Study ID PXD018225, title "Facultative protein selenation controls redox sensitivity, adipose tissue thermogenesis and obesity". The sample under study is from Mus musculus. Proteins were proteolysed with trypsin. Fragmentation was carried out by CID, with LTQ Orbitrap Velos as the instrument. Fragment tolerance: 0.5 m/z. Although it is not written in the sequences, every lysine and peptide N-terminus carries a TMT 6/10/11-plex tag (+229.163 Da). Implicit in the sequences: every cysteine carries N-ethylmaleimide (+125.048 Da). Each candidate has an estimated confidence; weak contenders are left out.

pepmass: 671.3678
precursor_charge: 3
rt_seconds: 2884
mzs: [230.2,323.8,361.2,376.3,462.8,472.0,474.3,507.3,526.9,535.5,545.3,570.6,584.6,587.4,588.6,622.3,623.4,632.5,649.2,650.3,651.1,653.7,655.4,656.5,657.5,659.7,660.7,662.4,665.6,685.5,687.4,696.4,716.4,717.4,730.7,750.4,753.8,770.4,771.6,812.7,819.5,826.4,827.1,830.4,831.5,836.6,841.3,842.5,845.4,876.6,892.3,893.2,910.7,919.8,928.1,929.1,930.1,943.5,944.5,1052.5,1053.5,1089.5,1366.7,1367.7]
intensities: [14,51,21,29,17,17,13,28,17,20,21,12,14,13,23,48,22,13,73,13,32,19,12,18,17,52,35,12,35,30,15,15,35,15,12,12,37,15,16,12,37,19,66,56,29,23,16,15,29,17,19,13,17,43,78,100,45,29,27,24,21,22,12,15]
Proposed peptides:
1. MILENIPNPDREVSR	0.99
PTMs: only the fixed ones; Monoisotopic mass: 2011.0723 Da; Mass error: +4.6 ppm; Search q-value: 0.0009; From protein: N-alpha-acetyltransferase 35, NatC auxiliary subunit (Naa35, Q6PHQ8); Residues: 668-682; Species: Mus musculus
Annotation: y11^2+ at 649.2 | b5 at 830.4 | y5^2+ at 323.8 | b14^2+ at 919.8 | b4 at 716.4 | prec-H2O^3+ at 665.6 | b6 at 943.5 | b5 isotope at 831.5 | y3 or b1 at 361.2 | y9^2+ at 535.5 | y14^2+ or b12^2+ at 826.4 | b14-H2O^2+ at 910.7 | b4 isotope at 717.4 | b2 at 474.3 | b3 at 587.4 | b10 at 1366.7